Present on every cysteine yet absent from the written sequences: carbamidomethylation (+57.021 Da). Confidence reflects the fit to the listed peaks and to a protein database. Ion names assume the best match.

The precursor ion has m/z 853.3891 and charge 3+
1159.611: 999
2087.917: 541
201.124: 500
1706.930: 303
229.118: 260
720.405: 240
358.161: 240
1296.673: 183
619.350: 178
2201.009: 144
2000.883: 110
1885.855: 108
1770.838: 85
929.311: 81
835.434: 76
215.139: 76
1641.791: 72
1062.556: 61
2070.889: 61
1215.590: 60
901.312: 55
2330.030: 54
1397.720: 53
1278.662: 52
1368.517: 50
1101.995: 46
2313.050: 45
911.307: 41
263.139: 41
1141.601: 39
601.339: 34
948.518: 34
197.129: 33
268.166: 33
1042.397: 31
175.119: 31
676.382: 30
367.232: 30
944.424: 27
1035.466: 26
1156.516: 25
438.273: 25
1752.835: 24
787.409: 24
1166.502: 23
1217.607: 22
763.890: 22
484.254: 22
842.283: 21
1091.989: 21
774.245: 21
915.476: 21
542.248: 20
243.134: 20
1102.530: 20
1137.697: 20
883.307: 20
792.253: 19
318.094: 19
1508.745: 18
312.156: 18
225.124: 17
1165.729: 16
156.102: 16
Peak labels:
175.119  y1 +R
619.350  y5
720.405  y6 +T
835.434  y7 +D
948.518  y8 +I
1062.556  y9 +N
1159.611  y10 +P
1296.673  y11 +H
1397.720  y12 +T
763.890  y13(2+) +E
1641.791  y14 +D
1770.838  y15 +E
1885.855  y16 +D
2000.883  y17 +D
2087.917  y18 +S
2201.009  y19 +I
2330.030  y20 +E
229.118  b2 +DI
358.161  b3 +E
601.339  y5-H2O
1141.601  y10-H2O
1278.662  y11-H2O
1508.745  y13-H2O
1752.835  y15-H2O
2070.889  y18-NH3
1035.466  y18-H2O(2+)
1091.989  y19-H2O(2+)
1156.516  y20-H2O(2+)
201.124  a2
215.139  internal-IE-CO
225.124  internal-IE-H2O
243.134  internal-IE
318.094  internal-SDD
Putative IDs:
#1 DIEISDDEDETHPNIDTPSLFR (0.99)
Mods: none
Monoisotopic mass: 2557.1456 Da
Mass error: -0.1 ppm
Share of listed intensity explained: 78%
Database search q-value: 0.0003
Measured neutral mass: 2557.145 Da

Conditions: Species in the dataset: Spodoptera frugiperda and Trichoplusia ni. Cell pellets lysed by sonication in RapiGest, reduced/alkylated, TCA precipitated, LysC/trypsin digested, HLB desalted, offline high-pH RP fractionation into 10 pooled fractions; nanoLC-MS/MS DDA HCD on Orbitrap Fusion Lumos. Sample conditions: strain: High Five; material: cells; extract: tryptic peptides, high pH reversed-phase prefractionated; method: MaxQuant Andromeda peak list, HCD FTMS. Enzyme: trypsin. Fragments with a clear isotope pattern were recalculated as singly charged ions.